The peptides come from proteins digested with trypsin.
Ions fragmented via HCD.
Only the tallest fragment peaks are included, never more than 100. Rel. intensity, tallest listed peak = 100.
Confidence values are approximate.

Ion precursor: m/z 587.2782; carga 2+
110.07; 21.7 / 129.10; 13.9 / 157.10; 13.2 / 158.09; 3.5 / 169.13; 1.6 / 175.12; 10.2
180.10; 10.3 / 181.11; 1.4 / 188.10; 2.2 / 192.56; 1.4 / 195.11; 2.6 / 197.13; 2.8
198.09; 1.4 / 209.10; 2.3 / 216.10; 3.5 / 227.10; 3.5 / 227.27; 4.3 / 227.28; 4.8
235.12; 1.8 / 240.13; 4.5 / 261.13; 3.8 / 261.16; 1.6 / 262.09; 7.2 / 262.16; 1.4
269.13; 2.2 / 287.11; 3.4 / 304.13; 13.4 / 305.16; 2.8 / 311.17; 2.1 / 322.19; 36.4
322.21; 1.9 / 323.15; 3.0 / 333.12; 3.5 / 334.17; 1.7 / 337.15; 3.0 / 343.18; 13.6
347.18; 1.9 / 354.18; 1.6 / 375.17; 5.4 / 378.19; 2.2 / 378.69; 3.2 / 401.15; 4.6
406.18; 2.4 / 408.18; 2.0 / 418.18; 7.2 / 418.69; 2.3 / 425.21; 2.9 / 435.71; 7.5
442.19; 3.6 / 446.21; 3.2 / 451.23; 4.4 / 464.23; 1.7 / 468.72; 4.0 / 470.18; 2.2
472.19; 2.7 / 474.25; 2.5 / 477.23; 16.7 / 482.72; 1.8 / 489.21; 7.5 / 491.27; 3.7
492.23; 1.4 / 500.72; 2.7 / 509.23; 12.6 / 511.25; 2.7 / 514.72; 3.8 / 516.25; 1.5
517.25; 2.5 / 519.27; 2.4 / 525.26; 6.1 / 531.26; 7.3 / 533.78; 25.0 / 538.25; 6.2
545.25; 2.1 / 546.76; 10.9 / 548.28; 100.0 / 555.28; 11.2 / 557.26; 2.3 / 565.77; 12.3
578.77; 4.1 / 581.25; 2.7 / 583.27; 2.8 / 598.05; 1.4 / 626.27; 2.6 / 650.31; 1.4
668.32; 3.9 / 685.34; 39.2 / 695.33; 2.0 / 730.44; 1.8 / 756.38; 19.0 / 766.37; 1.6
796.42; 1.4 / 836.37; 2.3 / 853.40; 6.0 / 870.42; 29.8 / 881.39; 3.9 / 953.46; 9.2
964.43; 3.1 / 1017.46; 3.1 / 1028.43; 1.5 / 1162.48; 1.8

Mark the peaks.
y(1) +R = 175.12, y(2) +F = 322.19, y(3) +E = 451.23, y(4) +P = 548.28, y(5) +H = 685.34, y(5)^2 = 343.18, y(6) +A = 756.38, y(6)^2 = 378.69, y(7) +N = 870.42, y(7)^2 = 435.71, y(8) +M(+15.99) = 1017.46, y(8)^2 = 509.23, b(1) +(+43.01)-L = 157.10, b(2) +M(+15.99) = 304.13, b(3) +N = 418.18, b(4) +A = 489.21, b(5) +H = 626.27, y(1)-NH3 = 158.09, y(2)-NH3 = 305.16, y(4)-NH3 = 531.26, y(5)-NH3 = 668.32, y(5)-H2O^2 = 334.17, y(7)-NH3 = 853.40, y(8)-CH4SO = 953.46, y(8)-CH4SO^2 = 477.23, y(8)-NH3^2 = 500.72, b(2)-CH4SO = 240.13, b(3)-CH4SO = 354.18, b(3)-NH3 = 401.15, b(4)-CH4SO = 425.21, b(4)-NH3 = 472.19, a(1) = 129.10, prec-CH4SO^2 = 555.28, prec-NH3^2 = 578.77, int AH-CO = 181.11, int AH = 209.10, int PE = 227.10, int HP = 235.12, int M(+15.99)N = 262.09, int NAH = 323.15, int M(+15.99)NA = 333.12, int M(+15.99)NAH = 470.18, Imm-H = 110.07

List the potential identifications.
(+43.01)-LM(+15.99)NAHPEFR (fairly high, 85%) or anything else (very low, 15%)

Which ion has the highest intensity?
The signal at m/z 548.28 is annotated y(4): the last 4 residues (PEFR), charge 1+.